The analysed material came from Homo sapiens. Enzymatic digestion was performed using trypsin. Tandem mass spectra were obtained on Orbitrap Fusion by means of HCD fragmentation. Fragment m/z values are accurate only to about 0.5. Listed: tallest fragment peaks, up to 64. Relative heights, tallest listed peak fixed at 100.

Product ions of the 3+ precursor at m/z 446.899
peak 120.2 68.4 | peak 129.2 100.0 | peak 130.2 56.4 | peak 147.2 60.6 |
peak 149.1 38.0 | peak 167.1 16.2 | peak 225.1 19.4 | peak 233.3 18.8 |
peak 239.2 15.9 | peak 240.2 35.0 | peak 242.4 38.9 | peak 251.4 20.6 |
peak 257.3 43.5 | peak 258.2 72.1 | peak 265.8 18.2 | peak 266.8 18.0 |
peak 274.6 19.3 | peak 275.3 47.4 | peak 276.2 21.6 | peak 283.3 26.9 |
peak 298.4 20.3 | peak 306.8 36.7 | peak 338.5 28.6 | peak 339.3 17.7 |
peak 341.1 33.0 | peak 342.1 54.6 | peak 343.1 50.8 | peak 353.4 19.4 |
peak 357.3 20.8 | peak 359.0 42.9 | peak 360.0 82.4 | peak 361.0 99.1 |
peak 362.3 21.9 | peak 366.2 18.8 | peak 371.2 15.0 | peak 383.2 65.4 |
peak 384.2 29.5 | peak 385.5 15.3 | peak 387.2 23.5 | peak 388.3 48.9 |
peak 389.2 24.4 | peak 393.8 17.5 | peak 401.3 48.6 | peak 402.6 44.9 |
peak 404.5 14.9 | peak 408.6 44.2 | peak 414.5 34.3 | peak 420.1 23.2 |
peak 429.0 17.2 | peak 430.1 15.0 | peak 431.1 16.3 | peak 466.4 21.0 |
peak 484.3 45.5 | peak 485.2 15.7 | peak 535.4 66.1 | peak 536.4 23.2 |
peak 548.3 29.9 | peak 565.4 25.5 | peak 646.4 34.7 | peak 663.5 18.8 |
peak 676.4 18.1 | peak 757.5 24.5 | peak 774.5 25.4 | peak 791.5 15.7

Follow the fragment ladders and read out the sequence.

The precursor ion at m/z 446.899 carries charge 3+, so its neutral mass is 1337.675 Da.

y ladder (C-terminus first), start = water + proton (19.018):
y1 147.2: +128.2 = K/Q
y2 275.3: +128.1 = K/Q
y3 388.3: +113.0 = L/I
y4 535.4: +147.1 = F
y5 663.5: +128.1 = K/Q
y6 791.5: +128.0 = K/Q
Subtract the last y ion from the whole peptide (MH+): 547.2 = a gap of unknown composition

The b ions, taken from the N-terminus, build up from a proton (1.007):
b? 401.3: +400.3 = a gap of unknown composition
b? 548.3: +147.0 = tentatively F, or M(+15.99)
b? 676.4: +128.1 = K/Q

Partial sequence: <gap 400.3><gap 147.0>(K/Q)(K/Q)FL(K/Q)(K/Q). Mass does not tell L from I, so L stands for either.

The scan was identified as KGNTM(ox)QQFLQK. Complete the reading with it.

KGNT weighs 400.207, for the gap of 400.3.
M(ox) weighs 147.035, for the gap of 147.0.
Total: 1337.676 Da calculated, 1337.675 Da from the precursor.

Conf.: almost certain, 99%
Explained peaks: 147.2 is y1 | 275.3 is y2 | 388.3 is y3 | 535.4 is y4 | 663.5 is y5 | 791.5 is y6 | 401.3 is b4 | 548.3 is b5 | 676.4 is b6 | 129.2 is y1-18 | 257.3 is y2-18 | 774.5 is y6-17 | 383.2 is b4-18 | 265.8 is b5-18^2+ | 393.8 is b7-18^2+ | 120.2 is imm(F) | 536.4 is y4 iso1